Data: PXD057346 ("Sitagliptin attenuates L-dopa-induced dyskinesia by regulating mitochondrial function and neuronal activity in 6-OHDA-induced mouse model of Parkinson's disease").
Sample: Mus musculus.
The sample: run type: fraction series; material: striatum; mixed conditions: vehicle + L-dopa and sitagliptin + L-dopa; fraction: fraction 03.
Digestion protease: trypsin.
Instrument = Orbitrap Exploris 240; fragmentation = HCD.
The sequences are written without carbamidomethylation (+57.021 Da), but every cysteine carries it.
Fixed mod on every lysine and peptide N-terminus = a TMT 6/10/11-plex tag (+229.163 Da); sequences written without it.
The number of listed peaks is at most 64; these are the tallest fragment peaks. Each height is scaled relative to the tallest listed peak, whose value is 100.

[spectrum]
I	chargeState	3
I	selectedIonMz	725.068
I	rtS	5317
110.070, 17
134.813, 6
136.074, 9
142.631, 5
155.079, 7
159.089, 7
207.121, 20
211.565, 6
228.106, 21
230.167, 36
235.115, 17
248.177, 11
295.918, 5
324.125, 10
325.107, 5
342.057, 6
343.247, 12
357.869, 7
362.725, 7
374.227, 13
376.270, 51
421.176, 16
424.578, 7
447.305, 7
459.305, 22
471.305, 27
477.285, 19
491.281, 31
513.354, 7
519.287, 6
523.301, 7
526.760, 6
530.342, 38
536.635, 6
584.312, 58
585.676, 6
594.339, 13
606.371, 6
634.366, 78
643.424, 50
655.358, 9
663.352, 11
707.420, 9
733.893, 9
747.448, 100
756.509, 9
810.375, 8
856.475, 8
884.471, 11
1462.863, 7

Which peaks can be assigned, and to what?
376.27 → y1
523.30 → y2
594.34 → y3
707.42 → y4
343.25 → b1
471.31 → b2
634.37 → b3
747.45 → b4
491.28 → b6++
584.31 → b8++
733.89 → b10++
459.31 → y2-CH4SO
530.34 → y3-CH4SO
643.42 → y4-CH4SO
756.51 → y5-CH4SO
606.37 → a3
207.12 → int. PH-CO
235.12 → int. PH
324.13 → int. HAD
421.18 → int. PHAD
110.07 → immonium H
136.07 → immonium Y
159.09 → immonium W
230.17 → intact tag

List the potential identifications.
LQYLPHADWIIAM[Oxidation]K - 99%

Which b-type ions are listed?
b1, b2, b3, b4, b6, b8 and b10.

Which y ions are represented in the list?
y1, y2, y3 and y4.